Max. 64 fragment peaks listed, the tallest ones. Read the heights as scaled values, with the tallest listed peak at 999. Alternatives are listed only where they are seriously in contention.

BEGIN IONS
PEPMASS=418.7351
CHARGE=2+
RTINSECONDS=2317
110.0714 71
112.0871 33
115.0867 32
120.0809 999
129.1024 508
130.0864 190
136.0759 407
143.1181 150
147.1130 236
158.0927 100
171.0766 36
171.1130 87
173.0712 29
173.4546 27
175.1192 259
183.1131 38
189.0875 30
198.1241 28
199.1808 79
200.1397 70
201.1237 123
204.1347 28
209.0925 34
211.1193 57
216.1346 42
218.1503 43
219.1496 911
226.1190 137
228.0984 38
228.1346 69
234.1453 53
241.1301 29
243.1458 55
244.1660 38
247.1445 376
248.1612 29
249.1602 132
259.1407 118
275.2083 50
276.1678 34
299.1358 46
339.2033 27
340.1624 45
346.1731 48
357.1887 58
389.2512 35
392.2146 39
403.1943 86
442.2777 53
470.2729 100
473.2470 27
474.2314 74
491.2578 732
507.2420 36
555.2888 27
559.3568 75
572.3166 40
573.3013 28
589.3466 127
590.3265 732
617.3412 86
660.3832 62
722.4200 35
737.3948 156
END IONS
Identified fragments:
ion	m/z
imm F	120.0809
a2	219.1496
y5	491.2578
y6	590.3265
b2	247.1445
y1	175.1192
y7	737.3948
internal VA-CO	143.1181
y2-NH3	259.1407
y1-NH3	158.0927
internal VA	171.1130
y4-NH3	403.1943
y5-NH3	474.2314
internal VAG	228.1346
y3-NH3	346.1731
y6-H2O	572.3166
internal ST-H2O	171.0766
y2	276.1678
imm R-NH3	112.0871
internal ST	189.0875
y6-NH3	573.3013
y5-H2O	473.2470
Possible identities:
#1 VFVAGSTR: 99%
Error: +0.5 ppm
Cleavages seen: 5 of 7
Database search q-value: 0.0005
Order not shown by the fragments: A4-S6

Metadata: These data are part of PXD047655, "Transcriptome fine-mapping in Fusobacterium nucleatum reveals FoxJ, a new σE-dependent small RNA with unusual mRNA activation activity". The sample derives from Fusobacterium nucleatum subsp. nucleatum ATCC 23726. The sample: strain: ATCC 23726; material: cells; genome: NZ_CP028109.1. Digestion of the proteins employed trypsin. Spectra were acquired by HCD fragmentation; the instrument was Orbitrap Fusion.